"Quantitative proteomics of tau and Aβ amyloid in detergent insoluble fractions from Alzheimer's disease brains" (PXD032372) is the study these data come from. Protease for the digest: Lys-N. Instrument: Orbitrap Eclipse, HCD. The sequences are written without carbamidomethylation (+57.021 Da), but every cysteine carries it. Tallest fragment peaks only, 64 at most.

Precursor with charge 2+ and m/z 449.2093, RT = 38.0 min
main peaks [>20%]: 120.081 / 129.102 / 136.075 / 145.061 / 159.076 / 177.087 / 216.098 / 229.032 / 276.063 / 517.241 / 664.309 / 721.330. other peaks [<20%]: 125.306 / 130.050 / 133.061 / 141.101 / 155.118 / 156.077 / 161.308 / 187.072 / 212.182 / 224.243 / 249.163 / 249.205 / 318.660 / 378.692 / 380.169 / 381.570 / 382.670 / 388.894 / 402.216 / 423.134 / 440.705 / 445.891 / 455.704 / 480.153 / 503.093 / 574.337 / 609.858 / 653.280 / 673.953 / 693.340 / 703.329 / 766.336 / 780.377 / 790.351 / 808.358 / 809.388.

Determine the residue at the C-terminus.
Alanine, i.e. A.

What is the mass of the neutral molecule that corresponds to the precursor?
896.404 Da; that is (m/z − 1.00728) times 2.

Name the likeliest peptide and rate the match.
{"KLCDFGSA": "98%"}

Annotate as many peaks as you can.
mz,ion
120.081,Imm-F
145.061,int. GS
159.076,y2-H2O
177.087,y2
216.098,y3-H2O
276.063,int. CD
402.216,b3
423.134,int. CDF
480.153,int. CDFG
517.241,b4
664.309,b5
693.340,a6
721.330,b6
790.351,b7-H2O
808.358,b7